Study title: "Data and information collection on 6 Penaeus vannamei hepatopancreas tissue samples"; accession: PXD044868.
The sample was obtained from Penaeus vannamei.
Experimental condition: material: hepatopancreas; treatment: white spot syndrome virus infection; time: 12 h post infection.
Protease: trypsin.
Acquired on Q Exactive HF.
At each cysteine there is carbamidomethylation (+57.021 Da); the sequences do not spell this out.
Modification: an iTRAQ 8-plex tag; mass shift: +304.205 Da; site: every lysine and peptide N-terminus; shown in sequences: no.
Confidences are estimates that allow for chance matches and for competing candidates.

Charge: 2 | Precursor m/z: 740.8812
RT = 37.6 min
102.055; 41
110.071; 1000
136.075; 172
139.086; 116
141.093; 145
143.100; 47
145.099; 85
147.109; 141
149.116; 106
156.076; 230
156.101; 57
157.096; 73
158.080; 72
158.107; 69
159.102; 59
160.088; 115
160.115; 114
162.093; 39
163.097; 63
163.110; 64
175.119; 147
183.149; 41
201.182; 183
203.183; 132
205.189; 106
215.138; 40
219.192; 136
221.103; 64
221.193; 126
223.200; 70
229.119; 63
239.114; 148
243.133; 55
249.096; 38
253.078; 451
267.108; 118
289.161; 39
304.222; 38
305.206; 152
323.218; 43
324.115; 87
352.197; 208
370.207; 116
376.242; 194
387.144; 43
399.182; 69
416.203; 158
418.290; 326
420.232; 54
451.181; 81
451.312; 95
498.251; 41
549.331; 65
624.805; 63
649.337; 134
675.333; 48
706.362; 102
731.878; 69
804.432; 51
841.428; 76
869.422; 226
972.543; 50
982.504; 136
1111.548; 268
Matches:
1) ATGDGYLEHTL (99%)
Modified residues: only the fixed ones
Formula: C58[13C]7H101N16[15N]O22
Bonds covered: 8 of 10
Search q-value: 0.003
Stretches of unproven order: T2-D4
Fragment ions: 370.207 (y(3) +HTL), 376.242 (b(1) +A), 649.337 (b(4) +TGD), 706.362 (b(5) +G), 869.422 (b(6) +Y), 982.504 (b(7) +L), 1111.548 (b(8) +E), 624.805 (b(9)++ +H), 675.333 (b(10)++ +T), 215.138 (y(2)-H2O), 352.197 (y(3)-H2O), 841.428 (a(6)), 731.878 (p-H2O++), 102.055 (imm. E), 110.071 (imm. H), 136.075 (imm. Y)